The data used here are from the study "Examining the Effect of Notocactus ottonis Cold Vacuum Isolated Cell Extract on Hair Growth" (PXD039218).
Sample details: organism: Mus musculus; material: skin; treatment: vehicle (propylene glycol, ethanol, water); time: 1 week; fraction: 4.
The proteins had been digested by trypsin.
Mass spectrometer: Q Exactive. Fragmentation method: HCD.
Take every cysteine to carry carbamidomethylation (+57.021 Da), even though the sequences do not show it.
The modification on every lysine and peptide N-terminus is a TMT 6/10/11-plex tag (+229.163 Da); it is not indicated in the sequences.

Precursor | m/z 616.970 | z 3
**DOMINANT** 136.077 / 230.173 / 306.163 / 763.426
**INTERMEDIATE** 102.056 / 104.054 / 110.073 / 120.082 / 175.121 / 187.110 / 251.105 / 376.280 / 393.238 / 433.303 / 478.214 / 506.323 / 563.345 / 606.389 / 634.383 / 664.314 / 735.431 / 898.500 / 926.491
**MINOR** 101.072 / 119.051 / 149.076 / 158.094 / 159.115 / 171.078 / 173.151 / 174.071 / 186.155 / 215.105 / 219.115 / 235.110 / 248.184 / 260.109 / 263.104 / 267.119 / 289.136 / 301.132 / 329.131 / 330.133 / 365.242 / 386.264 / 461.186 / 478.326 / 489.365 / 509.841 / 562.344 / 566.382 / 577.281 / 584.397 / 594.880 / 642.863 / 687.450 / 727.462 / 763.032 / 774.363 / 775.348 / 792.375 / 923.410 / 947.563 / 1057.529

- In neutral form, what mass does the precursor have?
  1847.888 Da, from (m/z − 1.00728) × 3.

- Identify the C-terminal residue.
  R, arginine.

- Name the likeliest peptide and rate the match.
  YLGAEYMQSVGN(+0.98)MR (prob. 99%)

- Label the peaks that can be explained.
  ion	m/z
y1	175.121
y2	306.163
y4	478.214
y5	577.281
y6	664.314
y7	792.375
y8	923.410
b1	393.238
b2	506.323
b3	563.345
b4	634.383
b5	763.426
b6	926.491
b7	1057.529
y1-NH3	158.094
y2-NH3	289.136
y4-NH3	461.186
y7-H2O	774.363
y7-NH3	775.348
a1	365.242
a2	478.326
a4	606.389
a5	735.431
a6	898.500
SV-CO internal	159.115
SV internal	187.110
MQ internal	260.109
immonium Q	101.072
immonium E	102.056
immonium M	104.054
immonium Y	136.077
whole tag	230.173

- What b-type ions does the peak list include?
  b1, b2, b3, b4, b5, b6 and b7.

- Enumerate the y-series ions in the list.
  y1, y2, y4, y5, y6, y7 and y8.